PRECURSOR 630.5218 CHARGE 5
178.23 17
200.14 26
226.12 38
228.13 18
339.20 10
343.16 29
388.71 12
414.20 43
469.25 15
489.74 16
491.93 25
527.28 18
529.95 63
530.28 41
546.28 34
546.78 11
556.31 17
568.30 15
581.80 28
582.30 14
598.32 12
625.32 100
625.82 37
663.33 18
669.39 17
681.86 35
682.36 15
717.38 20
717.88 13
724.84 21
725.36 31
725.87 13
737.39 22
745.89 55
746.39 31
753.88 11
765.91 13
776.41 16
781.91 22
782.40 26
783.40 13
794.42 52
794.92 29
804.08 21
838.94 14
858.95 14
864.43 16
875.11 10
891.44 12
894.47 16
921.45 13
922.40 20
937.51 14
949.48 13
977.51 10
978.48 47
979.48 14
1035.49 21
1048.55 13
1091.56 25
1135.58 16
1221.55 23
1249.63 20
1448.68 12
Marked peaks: nothing assigned
Suggested sequence: not identified

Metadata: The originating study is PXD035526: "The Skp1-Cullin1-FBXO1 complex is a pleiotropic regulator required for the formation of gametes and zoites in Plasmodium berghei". The analysed material came from Plasmodium berghei anka. Conditions of this sample: strain: ANKA; extract: anti-HA co-immunoprecipitation. Fragment tolerance: 0.5 m/z.